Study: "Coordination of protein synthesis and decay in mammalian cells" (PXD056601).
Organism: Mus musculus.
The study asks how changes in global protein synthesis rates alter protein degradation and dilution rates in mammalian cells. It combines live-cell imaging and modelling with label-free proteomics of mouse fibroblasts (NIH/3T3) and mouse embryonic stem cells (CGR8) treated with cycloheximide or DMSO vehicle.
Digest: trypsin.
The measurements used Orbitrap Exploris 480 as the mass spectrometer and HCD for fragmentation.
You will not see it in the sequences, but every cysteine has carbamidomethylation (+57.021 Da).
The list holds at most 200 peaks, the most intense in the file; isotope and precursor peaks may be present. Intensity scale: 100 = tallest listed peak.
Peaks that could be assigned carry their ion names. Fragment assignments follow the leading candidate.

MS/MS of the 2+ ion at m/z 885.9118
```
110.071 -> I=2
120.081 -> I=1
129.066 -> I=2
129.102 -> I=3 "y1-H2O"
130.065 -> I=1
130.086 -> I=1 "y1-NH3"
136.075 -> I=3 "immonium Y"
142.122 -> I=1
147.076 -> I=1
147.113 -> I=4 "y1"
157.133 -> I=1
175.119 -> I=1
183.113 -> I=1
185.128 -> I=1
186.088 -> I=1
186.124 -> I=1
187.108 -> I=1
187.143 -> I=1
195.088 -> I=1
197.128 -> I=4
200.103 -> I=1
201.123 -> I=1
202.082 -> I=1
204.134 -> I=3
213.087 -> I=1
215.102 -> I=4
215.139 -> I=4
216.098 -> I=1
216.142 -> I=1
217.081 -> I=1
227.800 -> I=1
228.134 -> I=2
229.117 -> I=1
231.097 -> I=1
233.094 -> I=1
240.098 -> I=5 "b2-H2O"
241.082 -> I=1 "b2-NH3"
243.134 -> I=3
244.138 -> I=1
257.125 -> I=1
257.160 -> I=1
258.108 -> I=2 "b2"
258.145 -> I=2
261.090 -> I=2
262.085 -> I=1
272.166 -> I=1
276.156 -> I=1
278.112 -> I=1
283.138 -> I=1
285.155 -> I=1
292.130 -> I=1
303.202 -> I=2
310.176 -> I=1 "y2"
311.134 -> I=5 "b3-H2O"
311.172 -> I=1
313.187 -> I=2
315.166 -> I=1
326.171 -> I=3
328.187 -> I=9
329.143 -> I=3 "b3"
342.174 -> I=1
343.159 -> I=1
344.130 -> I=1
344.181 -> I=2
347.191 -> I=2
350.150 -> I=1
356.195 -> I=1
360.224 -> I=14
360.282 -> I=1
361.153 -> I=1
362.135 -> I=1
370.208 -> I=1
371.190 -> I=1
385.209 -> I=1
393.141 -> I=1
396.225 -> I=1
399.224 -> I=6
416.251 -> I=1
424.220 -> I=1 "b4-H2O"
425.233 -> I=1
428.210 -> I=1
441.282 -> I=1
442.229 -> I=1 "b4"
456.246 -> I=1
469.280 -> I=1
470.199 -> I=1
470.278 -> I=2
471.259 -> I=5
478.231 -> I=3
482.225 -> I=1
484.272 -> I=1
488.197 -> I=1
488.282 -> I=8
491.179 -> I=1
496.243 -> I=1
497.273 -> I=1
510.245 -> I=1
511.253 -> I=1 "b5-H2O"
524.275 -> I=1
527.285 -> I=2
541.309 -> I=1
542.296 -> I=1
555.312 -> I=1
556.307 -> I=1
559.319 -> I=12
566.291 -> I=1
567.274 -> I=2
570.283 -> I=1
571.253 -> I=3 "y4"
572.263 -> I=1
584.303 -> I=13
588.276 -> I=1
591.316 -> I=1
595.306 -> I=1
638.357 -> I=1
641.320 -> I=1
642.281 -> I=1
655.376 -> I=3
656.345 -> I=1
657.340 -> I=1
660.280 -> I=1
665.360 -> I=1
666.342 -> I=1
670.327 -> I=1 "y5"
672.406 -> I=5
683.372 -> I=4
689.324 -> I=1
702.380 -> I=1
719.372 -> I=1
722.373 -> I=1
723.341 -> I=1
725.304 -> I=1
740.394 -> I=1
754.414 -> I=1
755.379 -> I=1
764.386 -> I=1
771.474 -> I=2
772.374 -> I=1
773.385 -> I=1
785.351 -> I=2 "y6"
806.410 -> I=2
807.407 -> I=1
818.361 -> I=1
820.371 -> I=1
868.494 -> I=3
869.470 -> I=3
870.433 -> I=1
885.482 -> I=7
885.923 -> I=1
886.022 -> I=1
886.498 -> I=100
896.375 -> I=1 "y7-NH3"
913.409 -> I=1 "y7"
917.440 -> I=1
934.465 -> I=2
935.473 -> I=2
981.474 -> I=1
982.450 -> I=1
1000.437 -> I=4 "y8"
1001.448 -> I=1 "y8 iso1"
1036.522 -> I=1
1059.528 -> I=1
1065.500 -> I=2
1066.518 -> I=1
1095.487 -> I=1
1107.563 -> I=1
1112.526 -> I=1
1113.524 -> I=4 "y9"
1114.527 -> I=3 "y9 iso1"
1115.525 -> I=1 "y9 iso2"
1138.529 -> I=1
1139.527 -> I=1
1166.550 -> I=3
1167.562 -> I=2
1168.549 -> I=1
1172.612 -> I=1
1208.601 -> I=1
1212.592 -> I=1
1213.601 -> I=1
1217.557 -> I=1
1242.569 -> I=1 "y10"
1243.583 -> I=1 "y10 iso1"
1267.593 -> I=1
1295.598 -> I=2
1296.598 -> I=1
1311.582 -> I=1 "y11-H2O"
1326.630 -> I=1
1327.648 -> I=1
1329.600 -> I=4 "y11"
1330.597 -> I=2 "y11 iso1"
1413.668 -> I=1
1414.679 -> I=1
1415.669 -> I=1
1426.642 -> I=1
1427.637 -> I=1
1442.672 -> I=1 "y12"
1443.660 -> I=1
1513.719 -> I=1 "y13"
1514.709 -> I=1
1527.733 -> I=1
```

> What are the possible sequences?
EQALSELSQDVTCYK
P(correct): 0.99
Likely interfering peptide: LTEMETMQSQLMAEK/2 at m/z 885.41, with 215.139 b2; 276.156 y2; 344.181 b3; 347.191 y3; 478.231 y4; 591.316 y5; 719.372 y6; 806.410 y7; 934.465 y8; 1065.500 y9; 1166.550 y10; 1295.598 y11; 1426.642 y12